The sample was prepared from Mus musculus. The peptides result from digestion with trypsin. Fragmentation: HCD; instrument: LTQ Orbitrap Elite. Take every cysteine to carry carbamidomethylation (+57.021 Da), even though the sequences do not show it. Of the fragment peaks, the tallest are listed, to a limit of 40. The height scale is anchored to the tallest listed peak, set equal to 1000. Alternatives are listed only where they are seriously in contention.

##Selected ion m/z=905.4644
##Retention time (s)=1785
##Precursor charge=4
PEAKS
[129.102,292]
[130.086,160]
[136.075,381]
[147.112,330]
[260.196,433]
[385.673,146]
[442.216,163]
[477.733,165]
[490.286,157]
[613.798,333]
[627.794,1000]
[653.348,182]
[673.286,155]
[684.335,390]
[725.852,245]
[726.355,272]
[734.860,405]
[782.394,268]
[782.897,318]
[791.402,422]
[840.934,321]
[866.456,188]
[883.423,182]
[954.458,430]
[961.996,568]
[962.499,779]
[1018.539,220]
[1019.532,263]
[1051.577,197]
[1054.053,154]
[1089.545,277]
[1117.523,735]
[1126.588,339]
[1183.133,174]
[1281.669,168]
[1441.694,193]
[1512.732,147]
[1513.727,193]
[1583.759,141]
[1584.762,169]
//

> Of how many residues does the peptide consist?
It has 33 residues.

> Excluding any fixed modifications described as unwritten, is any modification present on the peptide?
No.

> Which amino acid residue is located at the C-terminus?
Lysine [K].

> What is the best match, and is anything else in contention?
{"ARGDESGPLAYHITLVELLAACTEGKNVYTEIK": "99%"}

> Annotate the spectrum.
129.102: y1-H2O
130.086: y1-NH3
136.075: Imm-Y
147.112: y1
260.196: y2
385.673: b8++
442.216: b9++
477.733: b10++
490.286: y4
627.794: b12++
653.348: y5
673.286: b7
684.335: b13++
725.852: b14-H2O++
726.355: b14-H2O++ M+1
734.860: b14++
782.394: b15-H2O++
782.897: b15-H2O++ M+1
791.402: b15++
840.934: b16++
866.456: y7
883.423: b9
954.458: b10
961.996: b18++
962.499: b18++ M+1
1018.539: b19++
1019.532: y18++
1051.577: y9
1054.053: b20++
1117.523: b11
1126.588: y20++
1183.133: y21++
1281.669: y11
1441.694: y12
1512.732: y13
1513.727: y13 M+1
1583.759: y14
1584.762: y14 M+1

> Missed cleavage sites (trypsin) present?
missed=2; after R2 and K26.

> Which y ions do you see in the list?
y1, y2, y4, y5, y7, y9, y11, y12, y13, y14, y18, y20 and y21.